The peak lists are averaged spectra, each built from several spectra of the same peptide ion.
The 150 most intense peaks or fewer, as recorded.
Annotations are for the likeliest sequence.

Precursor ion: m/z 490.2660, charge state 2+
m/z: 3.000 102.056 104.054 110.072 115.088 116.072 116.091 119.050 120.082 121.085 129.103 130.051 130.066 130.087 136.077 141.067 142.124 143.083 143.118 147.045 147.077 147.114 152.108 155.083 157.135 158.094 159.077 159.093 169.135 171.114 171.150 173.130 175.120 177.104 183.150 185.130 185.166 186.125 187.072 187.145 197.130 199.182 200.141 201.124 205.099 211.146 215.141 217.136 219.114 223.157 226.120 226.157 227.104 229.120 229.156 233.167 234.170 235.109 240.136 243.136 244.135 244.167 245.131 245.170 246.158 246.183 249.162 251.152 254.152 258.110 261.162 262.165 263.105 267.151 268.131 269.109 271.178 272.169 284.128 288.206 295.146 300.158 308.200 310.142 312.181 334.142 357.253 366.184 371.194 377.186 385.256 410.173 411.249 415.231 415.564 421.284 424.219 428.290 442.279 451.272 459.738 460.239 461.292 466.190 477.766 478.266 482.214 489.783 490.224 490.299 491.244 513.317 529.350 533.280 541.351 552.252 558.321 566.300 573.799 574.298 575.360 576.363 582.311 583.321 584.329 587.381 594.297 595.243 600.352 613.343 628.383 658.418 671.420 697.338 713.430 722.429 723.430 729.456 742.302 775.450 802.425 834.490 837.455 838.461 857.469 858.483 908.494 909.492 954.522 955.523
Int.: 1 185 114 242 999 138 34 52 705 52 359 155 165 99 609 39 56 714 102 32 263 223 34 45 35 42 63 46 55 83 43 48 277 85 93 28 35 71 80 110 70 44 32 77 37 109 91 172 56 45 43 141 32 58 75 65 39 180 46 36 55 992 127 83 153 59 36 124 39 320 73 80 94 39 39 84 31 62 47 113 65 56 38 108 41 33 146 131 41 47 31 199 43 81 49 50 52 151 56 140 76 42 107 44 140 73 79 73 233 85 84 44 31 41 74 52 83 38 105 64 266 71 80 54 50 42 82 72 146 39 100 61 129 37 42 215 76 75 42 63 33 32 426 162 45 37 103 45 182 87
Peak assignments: 115.088 -> a2 | 116.091 -> a2 iso1 | 120.082 -> immonium F | 121.085 -> immonium F iso1 | 129.103 -> y1-H2O | 130.087 -> y1-NH3 | 143.083 -> b2 | 147.114 -> y1 | 226.157 -> y2-H2O | 244.167 -> y2 | 245.170 -> y2 iso1 | 258.110 -> b3 | 334.142 -> internal ADF | 357.253 -> y3 | 366.184 -> internal FFA | 410.173 -> internal DFF | 428.290 -> y4 | 552.252 -> b5 | 575.360 -> y5 | 576.363 -> y5 iso1 | 722.429 -> y6 | 723.430 -> y6 iso1 | 837.455 -> y7 | 838.461 -> y7 iso1 | 908.494 -> y8 | 909.492 -> y8 iso1
Potential peptides:
1. AADFFALPK [0.99]
Matched intensity: 41%
Backbone bonds with an ion: 8 of 8
Taxon: Escherichia coli

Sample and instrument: Sample species: Escherichia coli. The method of fragmentation was HCD.